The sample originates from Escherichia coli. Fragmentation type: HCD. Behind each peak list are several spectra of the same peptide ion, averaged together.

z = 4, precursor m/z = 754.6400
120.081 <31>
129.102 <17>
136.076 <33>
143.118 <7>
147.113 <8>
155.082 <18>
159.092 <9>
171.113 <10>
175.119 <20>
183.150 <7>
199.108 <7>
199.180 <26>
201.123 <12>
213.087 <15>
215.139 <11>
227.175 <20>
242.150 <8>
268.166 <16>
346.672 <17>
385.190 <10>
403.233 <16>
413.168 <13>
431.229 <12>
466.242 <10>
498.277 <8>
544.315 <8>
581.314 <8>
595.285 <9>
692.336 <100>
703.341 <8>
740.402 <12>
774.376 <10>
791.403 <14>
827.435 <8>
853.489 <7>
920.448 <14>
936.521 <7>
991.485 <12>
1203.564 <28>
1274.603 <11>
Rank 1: ILEPGM[+15.9949]VLTVEPGLYIAPDAEVPEQYR, more likely than not; alternatively ILEPGMVLTVEP[+15.9949]GLYIAPDAEVPEQYR, less likely
Species: Escherichia coli
Fragment assignments, assuming the first: imm. Y = 136.076, int(GL-CO) = 143.118, int(PG) = 155.082, int(GL) = 171.113, y1 = 175.119, a2 = 199.180, int(TV) = 201.123, int(PD) = 213.087, int(LT) = 215.139, b2 = 227.175, int(PGL) = 268.166, y5++ = 346.672, int(PDAE) = 413.168, int(PGLY) = 431.229, y3 = 466.242, int(PGLYI) = 544.315, y4 = 595.285, y5 = 692.336, y6-NH3 = 774.376, y6 = 791.403, y7 = 920.448, y8 = 991.485, y10 = 1203.564, y11 = 1274.603